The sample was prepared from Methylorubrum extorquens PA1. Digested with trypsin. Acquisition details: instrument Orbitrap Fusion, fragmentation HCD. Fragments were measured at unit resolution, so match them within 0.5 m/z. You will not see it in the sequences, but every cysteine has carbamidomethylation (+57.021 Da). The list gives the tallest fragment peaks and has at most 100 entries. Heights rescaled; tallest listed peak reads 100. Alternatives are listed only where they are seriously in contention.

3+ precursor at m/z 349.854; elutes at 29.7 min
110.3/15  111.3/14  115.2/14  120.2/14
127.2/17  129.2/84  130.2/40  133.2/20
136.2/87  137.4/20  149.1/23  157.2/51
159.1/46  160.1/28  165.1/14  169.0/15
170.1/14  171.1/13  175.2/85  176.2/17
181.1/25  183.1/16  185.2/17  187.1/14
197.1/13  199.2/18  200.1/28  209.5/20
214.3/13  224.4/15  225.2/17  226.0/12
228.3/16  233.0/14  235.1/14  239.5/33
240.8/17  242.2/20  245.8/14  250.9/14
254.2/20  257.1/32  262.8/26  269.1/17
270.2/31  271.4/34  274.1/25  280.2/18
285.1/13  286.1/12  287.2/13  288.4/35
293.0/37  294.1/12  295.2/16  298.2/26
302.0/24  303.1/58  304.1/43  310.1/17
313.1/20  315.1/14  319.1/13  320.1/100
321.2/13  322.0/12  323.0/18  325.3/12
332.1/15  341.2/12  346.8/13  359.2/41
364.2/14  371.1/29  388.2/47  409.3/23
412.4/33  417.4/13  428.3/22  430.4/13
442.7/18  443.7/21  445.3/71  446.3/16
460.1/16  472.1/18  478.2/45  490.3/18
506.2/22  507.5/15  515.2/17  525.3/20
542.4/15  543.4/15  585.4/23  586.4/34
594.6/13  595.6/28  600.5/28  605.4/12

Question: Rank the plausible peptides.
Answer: YRWPGNVR (99%)

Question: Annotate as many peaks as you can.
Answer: 175.2 y1 | 274.1 y2 | 388.2 y3 | 445.3 y4 | 542.4 y5 | 320.1 b2 | 506.2 b3 | 157.2 y1-H2O | 478.2 a3 | 136.2 Imm-Y | 159.1 Imm-W | 446.3 y4 isotope

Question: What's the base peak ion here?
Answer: The signal at m/z 320.1 is annotated b2: the first 2 residues (YR), charge 1+.